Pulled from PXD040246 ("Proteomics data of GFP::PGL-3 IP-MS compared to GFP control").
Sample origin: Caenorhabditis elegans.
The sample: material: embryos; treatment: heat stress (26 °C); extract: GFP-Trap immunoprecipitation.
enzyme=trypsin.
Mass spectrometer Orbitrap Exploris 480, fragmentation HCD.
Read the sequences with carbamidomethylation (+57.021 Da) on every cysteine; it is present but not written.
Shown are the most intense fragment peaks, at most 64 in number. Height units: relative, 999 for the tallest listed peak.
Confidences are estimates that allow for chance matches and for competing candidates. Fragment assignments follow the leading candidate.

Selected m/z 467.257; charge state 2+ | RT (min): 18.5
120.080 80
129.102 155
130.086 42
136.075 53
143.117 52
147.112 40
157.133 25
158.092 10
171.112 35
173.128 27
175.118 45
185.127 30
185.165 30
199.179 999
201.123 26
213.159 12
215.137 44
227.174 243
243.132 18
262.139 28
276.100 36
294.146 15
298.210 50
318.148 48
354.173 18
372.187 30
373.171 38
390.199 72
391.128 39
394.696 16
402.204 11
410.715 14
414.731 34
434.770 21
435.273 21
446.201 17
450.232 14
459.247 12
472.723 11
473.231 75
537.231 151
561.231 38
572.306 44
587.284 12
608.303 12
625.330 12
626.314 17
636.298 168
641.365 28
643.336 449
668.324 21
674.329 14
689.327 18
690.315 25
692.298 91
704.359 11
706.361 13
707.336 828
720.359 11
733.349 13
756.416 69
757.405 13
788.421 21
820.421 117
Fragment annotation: y1 +K 147.112 | y2 +D 262.139 | y3 +Q 390.199 | y4 +M(+15.99) 537.231 | y5 +V 636.298 | y6 +A 707.336 | y6^2 354.173 | y7 +I 820.421 | y7^2 410.715 | b2 +LI 227.174 | b3 +A 298.210 | y1-H2O 129.102 | y1-NH3 130.086 | y3-H2O 372.187 | y3-NH3 373.171 | y4-CH4SO 473.231 | y6-CH4SO 643.336 | y6-H2O 689.327 | y6-NH3 690.315 | y7-CH4SO 756.416 | y7-NH3^2 402.204 | a2 199.179 | int(AV-CO) 143.117 | int(IA-CO) 157.133 | int(AV) 171.112 | int(IA) 185.127 | int(M(+15.99)Q) 276.100 | int(AVM(+15.99)) 318.148 | int(M(+15.99)QD) 391.128 | int(AVM(+15.99)Q) 446.201
Putative peptide: LIAVM(+15.99)QDK
Reliability: 0.99
PTMs: oxidation on M5
Chemical formula: C40H72N10O13S
Calculated monoisotopic mass: 932.5001 Da
Share of listed intensity explained: 82%
Bond coverage: 7 of 7
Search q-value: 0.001
Protein match: Alanine--tRNA ligase, cytoplasmic (aars-2, O01541)
Protein positions: 247-254
Taxon: Caenorhabditis elegans
Precursor neutral mass: 932.499 Da
Residues the ladder does not order: none